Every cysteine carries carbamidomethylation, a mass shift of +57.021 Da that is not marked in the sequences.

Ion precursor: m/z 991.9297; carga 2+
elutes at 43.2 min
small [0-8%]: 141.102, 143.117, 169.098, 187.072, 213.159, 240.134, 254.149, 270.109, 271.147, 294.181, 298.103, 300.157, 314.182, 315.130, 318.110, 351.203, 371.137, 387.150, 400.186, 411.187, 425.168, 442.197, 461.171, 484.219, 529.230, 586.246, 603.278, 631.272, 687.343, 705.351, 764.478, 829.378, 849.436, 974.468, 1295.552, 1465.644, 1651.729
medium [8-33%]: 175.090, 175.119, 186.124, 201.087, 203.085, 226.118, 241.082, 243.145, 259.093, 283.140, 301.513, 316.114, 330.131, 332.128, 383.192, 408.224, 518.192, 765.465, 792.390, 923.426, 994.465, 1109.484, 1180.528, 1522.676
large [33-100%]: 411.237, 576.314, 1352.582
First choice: MAEEGIGDADAMSEPAGGKF (confidence 99%)
Modifications: none
Chemical formula: C82H127N21O32S2
Intensity explained: 82%
Observed mass: 1981.845 Da
Stretches of unproven order: M1-A2, P15-A16, K19-F20
Marked peaks:
576.314 y6
411.237 internal-PAGGK
1352.582 y14
203.085 b2
792.390 y8
332.128 b3
175.090 a2
201.087 internal-AE
994.465 y10
1180.528 y12
316.114 internal-EEG
408.224 y4
1522.676 y16
923.426 y9
1109.484 y11
241.082 internal-EE-H2O
283.140 internal-PAGG
518.192 b5
243.145 internal-GGK
259.093 internal-EE
226.118 internal-PAG
330.131 internal-AEE
186.124 internal-GK
351.203 y3
603.278 a6
687.343 y7-H2O
169.098 internal-PA
387.150 internal-AEEG
1295.552 y13
141.102 internal-PA-CO
298.103 internal-EEG-H2O
461.171 b4
300.157 internal-EGI
1465.644 y15
294.181 y2
1651.729 y17
187.072 internal-EG
705.351 y7
314.182 internal-AGGK
318.110 internal-DAM
631.272 b6

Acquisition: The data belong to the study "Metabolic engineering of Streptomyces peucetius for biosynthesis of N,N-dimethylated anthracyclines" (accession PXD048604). Organism(s): Streptomyces peucetius subsp. caesius. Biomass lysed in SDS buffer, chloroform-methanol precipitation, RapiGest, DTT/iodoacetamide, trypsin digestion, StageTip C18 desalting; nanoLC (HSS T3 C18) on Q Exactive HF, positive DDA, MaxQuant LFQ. The protein sample was treated with trypsin for digestion. Instrument = Q Exactive HF; fragmentation = HCD.